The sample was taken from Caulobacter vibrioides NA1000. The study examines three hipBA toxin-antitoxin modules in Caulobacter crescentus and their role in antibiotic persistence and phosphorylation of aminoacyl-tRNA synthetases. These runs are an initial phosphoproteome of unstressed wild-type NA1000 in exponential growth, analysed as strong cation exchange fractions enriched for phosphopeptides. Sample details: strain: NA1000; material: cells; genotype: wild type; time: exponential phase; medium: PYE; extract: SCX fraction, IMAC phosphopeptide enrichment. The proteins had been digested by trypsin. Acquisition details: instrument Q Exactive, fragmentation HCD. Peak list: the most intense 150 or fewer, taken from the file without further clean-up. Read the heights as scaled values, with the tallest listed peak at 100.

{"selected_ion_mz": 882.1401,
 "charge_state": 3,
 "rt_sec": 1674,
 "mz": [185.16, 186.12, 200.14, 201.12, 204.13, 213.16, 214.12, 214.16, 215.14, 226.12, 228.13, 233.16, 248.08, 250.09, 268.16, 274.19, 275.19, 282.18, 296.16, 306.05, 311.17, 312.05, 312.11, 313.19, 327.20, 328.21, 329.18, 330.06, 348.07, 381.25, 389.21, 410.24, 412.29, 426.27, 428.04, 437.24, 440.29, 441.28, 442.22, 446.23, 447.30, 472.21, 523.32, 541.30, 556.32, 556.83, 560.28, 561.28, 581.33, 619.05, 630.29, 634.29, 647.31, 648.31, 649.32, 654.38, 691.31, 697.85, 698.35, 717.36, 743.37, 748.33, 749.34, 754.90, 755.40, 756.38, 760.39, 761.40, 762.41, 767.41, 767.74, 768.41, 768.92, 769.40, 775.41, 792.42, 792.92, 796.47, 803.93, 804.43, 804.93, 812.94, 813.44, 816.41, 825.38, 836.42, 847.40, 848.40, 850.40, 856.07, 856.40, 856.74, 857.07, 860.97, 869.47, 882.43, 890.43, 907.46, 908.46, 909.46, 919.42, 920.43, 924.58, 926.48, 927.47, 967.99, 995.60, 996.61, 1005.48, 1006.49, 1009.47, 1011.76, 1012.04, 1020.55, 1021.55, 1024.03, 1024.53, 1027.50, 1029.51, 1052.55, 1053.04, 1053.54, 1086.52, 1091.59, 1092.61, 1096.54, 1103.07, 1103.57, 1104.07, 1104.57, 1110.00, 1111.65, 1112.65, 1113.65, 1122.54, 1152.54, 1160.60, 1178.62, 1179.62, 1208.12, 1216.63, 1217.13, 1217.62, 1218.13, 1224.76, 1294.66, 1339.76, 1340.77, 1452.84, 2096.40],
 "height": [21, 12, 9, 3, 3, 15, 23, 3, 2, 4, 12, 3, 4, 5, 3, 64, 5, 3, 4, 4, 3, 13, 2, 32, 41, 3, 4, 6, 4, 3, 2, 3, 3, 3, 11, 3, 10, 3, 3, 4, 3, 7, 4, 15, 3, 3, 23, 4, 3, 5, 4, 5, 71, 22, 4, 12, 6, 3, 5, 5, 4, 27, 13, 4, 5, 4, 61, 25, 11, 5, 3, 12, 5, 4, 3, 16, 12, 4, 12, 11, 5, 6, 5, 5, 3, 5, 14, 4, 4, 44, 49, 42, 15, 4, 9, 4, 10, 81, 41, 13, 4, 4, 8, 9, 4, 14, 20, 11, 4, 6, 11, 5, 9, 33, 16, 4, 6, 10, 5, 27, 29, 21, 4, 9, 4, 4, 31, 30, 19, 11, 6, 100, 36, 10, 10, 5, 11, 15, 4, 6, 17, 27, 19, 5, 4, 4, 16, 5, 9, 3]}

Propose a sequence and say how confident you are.
#1 VINLTGLGRAPTSADSALFLSNGDVR (99%)

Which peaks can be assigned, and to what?
907.46 y8, 647.31 y6, 274.19 y2, 760.39 y7, 908.46 y8 M+1, 327.20 b3, 1020.55 y9, 1103.07 y22^2, 1103.57 y22^2 M+1, 1053.04 y21^2 M+1, 1052.55 y21^2, 1217.13 y24^2 M+1, 761.40 y7 M+1, 560.28 y5, 648.31 y6 M+1, 1053.54 y21^2 M+2, 185.16 a2, 995.60 b10, 1217.62 y24^2 M+2, 1104.07 y22^2 M+2, 1216.63 y24^2, 1021.55 y9 M+1, 213.16 b2, 1178.62 y11, 909.46 y8 M+2, 228.13 IN internal, 768.41 b16-H2O^2, 803.93 b17-H2O^2, 1160.60 y11-H2O, 996.61 b10 M+1, 762.41 y7 M+2, 804.43 b17-H2O^2 M+1, 1104.57 y22^2 M+3, 890.43 y8-NH3, 440.29 b4, 200.14 IN-CO internal, 869.47 b18^2, 1091.59 y10, 812.94 b17^2, 1208.12 y24-NH3^2, 1024.53 y20^2 M+1, 275.19 y2 M+1, 717.36 y14-H2O^2, 813.44 b17^2 M+1, 1218.13 y24^2 M+3, 816.41 y16-H2O^2, 804.93 b17-H2O^2 M+2, 1024.03 y20^2, 329.18 NLT internal, 649.32 y6 M+2, 1179.62 y11 M+1, 561.28 y5 M+1, 860.97 b18-NH3^2, 743.37 y7-NH3, 523.32 b5-H2O, 446.23 y4, 630.29 y6-NH3, 581.33 b6-NH3, 328.21 b3 M+1, 412.29 a4, 311.17 NLT-H2O internal, 214.16 b2 M+1, 201.12 LS internal, 389.21 y3, 215.14 LT internal